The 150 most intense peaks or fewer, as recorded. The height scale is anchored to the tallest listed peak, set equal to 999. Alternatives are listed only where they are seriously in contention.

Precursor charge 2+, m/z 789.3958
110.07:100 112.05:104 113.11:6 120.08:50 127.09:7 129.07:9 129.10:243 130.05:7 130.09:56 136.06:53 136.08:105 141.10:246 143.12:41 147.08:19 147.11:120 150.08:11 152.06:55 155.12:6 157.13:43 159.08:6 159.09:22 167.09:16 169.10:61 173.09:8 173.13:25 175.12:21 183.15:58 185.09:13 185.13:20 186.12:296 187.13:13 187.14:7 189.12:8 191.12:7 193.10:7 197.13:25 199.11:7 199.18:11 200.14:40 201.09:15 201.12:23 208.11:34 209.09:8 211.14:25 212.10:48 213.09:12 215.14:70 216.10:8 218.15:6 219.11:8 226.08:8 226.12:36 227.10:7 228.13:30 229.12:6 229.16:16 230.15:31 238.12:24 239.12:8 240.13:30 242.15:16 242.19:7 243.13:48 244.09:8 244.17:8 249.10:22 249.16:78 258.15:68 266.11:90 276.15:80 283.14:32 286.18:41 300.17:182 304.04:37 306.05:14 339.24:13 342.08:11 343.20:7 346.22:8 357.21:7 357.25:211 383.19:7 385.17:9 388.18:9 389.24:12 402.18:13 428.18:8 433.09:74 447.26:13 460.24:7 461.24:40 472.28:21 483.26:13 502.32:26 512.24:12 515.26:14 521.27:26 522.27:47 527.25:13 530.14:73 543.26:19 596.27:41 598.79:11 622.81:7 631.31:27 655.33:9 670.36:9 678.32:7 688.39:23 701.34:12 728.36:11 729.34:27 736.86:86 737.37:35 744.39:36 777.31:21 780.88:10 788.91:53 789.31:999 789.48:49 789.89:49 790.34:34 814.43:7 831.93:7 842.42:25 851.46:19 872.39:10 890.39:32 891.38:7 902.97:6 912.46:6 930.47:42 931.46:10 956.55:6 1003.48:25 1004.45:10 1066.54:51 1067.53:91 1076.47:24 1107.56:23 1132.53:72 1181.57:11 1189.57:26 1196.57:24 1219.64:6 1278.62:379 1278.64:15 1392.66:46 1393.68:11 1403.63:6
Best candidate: [Carbamidomethyl]-KNPDSQYGELIEK (more likely than not) / K[Carbamidomethyl]NPDSQYGELIEK (less likely)
The fragments leave the site open.
From protein: UMP-CMP kinase (Cmpk1, Q9DBP5)
Residues: 43-55
Annotated peaks, taking the likeliest candidate: [(147.11, "y1 +K"), (276.15, "y2 +E"), (389.24, "y3 +I"), (502.32, "y4 +L"), (688.39, "y6 +GE"), (851.46, "y7 +Y"), (1066.54, "y9 +SQ"), (1181.57, "y10 +D"), (1278.62, "y11 +P"), (1392.66, "y12 +N"), (186.12, "b1 +[Carbamidomethyl]-K"), (300.17, "b2 +N"), (890.39, "b7"), (1076.47, "b9 +GE"), (1189.57, "b10 +L"), (129.10, "y1-H2O"), (130.09, "y1-NH3"), (258.15, "y2-H2O"), (631.31, "y11-NH3 2+"), (283.14, "b2-NH3"), (872.39, "b7-H2O"), (780.88, "p-NH3 2+"), (428.18, "internal-PDSQ"), (136.08, "imm Y"), (187.13, "b1 M+1")]

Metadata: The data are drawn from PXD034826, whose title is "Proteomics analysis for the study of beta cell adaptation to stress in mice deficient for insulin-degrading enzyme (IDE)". The origin of the sample is Mus musculus. Experimental condition: strain: NOD; material: pancreatic islets. enzyme=trypsin. Acquisition was done on timsTOF. Peaks come from MaxQuant's processed lists, in which most multiply charged fragments are given as 1+.